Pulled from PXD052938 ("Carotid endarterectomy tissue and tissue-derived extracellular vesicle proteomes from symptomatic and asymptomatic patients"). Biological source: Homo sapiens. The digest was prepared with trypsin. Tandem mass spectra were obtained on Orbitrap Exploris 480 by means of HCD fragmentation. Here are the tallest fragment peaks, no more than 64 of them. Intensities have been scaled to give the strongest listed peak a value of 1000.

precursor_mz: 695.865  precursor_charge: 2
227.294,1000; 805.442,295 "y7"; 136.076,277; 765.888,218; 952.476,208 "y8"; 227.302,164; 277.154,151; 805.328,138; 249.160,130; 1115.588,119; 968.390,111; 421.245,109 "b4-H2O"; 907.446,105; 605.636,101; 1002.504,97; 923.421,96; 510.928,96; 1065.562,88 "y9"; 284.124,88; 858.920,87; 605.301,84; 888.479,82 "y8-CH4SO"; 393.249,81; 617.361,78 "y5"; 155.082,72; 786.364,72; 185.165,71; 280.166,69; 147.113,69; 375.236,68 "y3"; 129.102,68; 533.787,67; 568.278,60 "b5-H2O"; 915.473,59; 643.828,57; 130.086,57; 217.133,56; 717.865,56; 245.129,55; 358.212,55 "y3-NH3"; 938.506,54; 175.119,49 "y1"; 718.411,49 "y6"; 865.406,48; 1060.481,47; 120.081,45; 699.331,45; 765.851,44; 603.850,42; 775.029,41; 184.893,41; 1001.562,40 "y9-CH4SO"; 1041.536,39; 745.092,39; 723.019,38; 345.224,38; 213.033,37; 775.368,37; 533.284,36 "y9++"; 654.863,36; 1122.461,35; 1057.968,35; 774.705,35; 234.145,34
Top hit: EPVIM[Oxidation]STLETVR (confidence 0.99)
Mods: oxidation on M5 | Chemical formula: C59H103N15O21S | Calculated monoisotopic mass: 1389.7174 Da | Share of listed intensity explained: 20% | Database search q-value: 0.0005 | Source protein: Dystrophin (DMD, P11532) | Protein positions: 2859-2870 | Observed mass: 1389.715 Da
Likely also present: AYFHNGDYPGEPFILHHSTSYNSK, 4+, precursor 696.07. Ions: 147.113 [y1], 234.145 [y2], 699.331 [y6], 786.364 [y7], 805.328 [b7], 923.421 [y8], 968.390 [b8], 1060.481 [y9], 1122.461 [b10]